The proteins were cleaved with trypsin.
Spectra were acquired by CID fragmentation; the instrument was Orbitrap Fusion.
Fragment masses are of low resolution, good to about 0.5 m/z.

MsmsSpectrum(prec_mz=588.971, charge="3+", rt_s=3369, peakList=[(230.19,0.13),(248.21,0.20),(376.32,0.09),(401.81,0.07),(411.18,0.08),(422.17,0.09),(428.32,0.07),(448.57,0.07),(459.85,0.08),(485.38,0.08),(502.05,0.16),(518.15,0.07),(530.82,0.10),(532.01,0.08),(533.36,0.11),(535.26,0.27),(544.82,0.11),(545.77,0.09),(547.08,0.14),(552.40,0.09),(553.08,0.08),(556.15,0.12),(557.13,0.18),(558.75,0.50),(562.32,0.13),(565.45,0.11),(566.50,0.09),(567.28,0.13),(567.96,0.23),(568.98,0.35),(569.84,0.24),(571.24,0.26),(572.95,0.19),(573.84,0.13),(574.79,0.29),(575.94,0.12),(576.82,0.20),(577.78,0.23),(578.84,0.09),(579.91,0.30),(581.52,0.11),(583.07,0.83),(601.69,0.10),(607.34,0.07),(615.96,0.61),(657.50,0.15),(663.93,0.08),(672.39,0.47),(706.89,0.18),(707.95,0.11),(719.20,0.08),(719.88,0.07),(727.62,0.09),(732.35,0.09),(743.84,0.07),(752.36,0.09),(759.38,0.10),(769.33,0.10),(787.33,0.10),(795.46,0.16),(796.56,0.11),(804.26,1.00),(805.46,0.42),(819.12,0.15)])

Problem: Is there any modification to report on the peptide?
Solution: Yes, the peptide bears a TMT 6/10/11-plex tag on the N-terminus, carbamidomethylation on C6 and carbamidomethylation on C10.

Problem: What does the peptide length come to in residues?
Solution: Residue count: 12.

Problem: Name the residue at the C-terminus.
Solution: Arginine (R).

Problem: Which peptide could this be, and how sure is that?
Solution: (+229.16)-VRPGFC(+57.02)FHLC(+57.02)SR, firm, 99%

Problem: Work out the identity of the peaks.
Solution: 422.17 [y3+ +C(+57.02)SR] | 535.26 [y4+ +L] | 485.38 [b2+ +(+229.16)-VR] | 615.96 [b8++] | 752.36 [b10++ +LC(+57.02)] | 518.15 [y4-NH3+] | 672.39 [y5+ or b9++] | 583.07 [precursor-H2O+++]

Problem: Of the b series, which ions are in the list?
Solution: b2, b8 and b10.

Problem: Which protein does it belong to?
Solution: ATP-dependent RNA helicase A (DHX9, Q08211), residues 768 to 779.